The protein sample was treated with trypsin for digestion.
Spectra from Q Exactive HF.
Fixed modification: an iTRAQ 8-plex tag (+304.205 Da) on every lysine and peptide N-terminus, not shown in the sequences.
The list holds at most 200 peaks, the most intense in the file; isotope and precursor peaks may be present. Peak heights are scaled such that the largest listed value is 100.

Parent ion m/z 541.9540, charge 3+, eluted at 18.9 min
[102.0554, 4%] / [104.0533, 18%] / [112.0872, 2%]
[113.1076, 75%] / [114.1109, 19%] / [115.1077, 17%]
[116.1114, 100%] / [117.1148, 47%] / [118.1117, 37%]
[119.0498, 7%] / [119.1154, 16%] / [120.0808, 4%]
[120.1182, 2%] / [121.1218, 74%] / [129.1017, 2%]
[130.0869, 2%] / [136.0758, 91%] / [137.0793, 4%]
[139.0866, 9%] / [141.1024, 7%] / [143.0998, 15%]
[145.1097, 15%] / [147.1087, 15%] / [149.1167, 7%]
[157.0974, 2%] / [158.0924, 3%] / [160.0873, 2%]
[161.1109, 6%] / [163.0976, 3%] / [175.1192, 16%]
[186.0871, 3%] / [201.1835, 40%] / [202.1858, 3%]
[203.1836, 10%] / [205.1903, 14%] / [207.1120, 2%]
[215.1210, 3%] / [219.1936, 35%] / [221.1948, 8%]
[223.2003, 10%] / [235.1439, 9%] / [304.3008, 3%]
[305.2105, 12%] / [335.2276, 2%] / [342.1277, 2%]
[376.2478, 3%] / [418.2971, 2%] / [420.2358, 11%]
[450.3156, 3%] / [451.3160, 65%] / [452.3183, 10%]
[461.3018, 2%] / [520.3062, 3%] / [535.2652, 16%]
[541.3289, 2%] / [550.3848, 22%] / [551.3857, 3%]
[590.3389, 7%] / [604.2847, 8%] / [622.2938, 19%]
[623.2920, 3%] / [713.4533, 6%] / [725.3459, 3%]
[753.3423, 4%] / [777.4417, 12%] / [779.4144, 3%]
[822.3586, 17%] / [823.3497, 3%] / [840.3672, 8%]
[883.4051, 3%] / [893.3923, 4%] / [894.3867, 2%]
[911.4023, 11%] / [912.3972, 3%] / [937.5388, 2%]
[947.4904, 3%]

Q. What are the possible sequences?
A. DDSMSAYVK
Match probability: 99%

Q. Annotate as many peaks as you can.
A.
- y1, 451.3160
- y2, 550.3848
- y3, 713.4533
- b1, 420.2358
- b2, 535.2652
- b3, 622.2938
- b4, 753.3423
- b5, 840.3672
- b6, 911.4023
- b3-H2O, 604.2847
- b5-H2O, 822.3586
- b6-H2O, 893.3923
- a4, 725.3459
- a6, 883.4051
- immonium M, 104.0533
- immonium Y, 136.0758
- tag ion, 305.2105
- reporter, 113.1076
- reporter, 114.1109
- reporter, 115.1077
- reporter, 116.1114
- reporter, 117.1148
- reporter, 118.1117
- reporter, 119.1154
- reporter, 120.1182
- reporter, 121.1218
- immonium Y+i, 137.0793
- y1+i, 452.3183
- y2+i, 551.3857
- b3+i, 623.2920

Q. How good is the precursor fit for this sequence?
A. The theoretical value, m/z 541.9551, yields a relative error of -2.1 ppm.

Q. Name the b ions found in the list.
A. b1, b2, b3, b4, b5 and b6.

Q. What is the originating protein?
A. Acyl-CoA binding domain containing 7 (A0A3Q1FUJ5), residues 69 to 77.

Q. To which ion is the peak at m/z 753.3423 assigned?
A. m/z 753.3423 corresponds to b4, i.e. the first 4 residues (DDSM), charge 1+.